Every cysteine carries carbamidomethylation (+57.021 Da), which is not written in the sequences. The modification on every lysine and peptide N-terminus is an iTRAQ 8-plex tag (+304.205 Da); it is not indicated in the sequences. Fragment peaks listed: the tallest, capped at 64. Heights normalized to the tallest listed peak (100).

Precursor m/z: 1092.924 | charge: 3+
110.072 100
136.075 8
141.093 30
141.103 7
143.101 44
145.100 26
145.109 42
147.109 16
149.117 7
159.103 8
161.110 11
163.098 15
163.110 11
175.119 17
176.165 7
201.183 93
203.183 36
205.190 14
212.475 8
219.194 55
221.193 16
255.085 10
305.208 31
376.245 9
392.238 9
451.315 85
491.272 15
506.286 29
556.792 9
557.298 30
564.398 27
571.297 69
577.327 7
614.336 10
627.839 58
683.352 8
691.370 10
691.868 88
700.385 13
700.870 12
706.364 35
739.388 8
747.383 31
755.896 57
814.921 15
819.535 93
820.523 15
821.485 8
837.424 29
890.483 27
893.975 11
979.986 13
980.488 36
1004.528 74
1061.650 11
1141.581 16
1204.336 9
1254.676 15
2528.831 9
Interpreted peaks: immonium H = 110.072, y5 = 819.535, b10^2+ = 691.868, y1 = 451.315, b7 = 1004.528, b8^2+ = 571.297, b9^2+ = 627.839, b11^2+ = 755.896, b4 = 706.364, b11-NH3^2+ = 747.383, b12^2+ = 837.424, b2 = 506.286, y2 = 564.398, b6 = 890.483, b8 = 1141.581, b9 = 1254.676, b15^2+ = 979.986, y7 = 1061.650, b13^2+ = 893.975, b1 = 392.238, immonium Y = 136.075, b10-NH3^2+ = 683.352, b3 = 577.327
Sequences that fit:
1) SNAEIANHLQQYLGDASVELPSALK - near certain, 99%
Modifications: only the fixed ones
Calculated monoisotopic mass: 3275.7611 Da
Explained intensity: 56%
Cleavages seen: 17 of 24

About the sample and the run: Sample: Microcystis aeruginosa. The sample: strain: FACHB-905; material: cells; medium: BG-11 with varied phosphorus; time: 7 days; mixed conditions: phosphorus 5.4 mg/L (2 replicates), 0.054 mg/L (3 replicates), 0 mg/L (3 replicates); fraction: SCX fraction 10. Proteins were cut into peptides with trypsin. Note that the data were acquired on Q Exactive HF with HCD fragmentation.